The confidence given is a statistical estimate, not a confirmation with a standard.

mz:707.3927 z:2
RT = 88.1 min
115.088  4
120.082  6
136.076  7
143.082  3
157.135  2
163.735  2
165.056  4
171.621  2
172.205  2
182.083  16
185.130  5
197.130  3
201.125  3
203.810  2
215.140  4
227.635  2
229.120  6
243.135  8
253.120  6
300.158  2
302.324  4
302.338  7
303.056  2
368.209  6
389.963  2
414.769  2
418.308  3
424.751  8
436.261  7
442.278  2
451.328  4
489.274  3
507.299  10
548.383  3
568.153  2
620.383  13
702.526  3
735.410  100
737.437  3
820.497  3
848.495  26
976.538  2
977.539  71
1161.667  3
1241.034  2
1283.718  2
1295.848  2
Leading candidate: [TMTpro]-MALDIEIAAY - confident
Modifications: a TMTpro tag on the N-terminus; Elemental formula: C58[13C]7H105N11[15N]2O19S; Error: +11.5 ppm; Matched intensity: 78%; Cleavages seen: 8 of 9; Observed mass: 1412.771 Da; Cleavage: one end was not made by the enzyme; Residues the ladder does not order: I7-A8
Peaks accounted for:
115.088  4 <int. AA-CO>
120.082  6 <none>
136.076  7 <imm Y>
143.082  3 <int. AA>
157.135  2 <int. AL-CO>
163.735  2 <none>
165.056  4 <none>
171.621  2 <none>
172.205  2 <none>
182.083  16 <y1>
185.130  5 <int. AL>
197.130  3 <none>
201.125  3 <int. LD-CO>
203.810  2 <none>
215.140  4 <int. IE-CO>
227.635  2 <none>
229.120  6 <int. LD>
243.135  8 <int. IE>
253.120  6 <y2>
300.158  2 <int. ALD>
302.324  4 <none>
302.338  7 <none>
303.056  2 <none>
368.209  6 <none>
389.963  2 <none>
414.769  2 <none>
418.308  3 <none>
424.751  8 <none>
436.261  7 <b1>
442.278  2 <none>
451.328  4 <none>
489.274  3 <none>
507.299  10 <b2>
548.383  3 <none>
568.153  2 <none>
620.383  13 <b3>
702.526  3 <none>
735.410  100 <b4>
737.437  3 <none>
820.497  3 <a5>
848.495  26 <b5>
976.538  2 <none>
977.539  71 <b6>
1161.667  3 <b8>
1241.034  2 <none>
1283.718  2 <none>
1295.848  2 <none>

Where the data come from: Species sampled: Mus musculus. Sample details: material: whole brain. Digestion enzyme: trypsin. MS/MS on Q Exactive HF-X, fragmentation by HCD.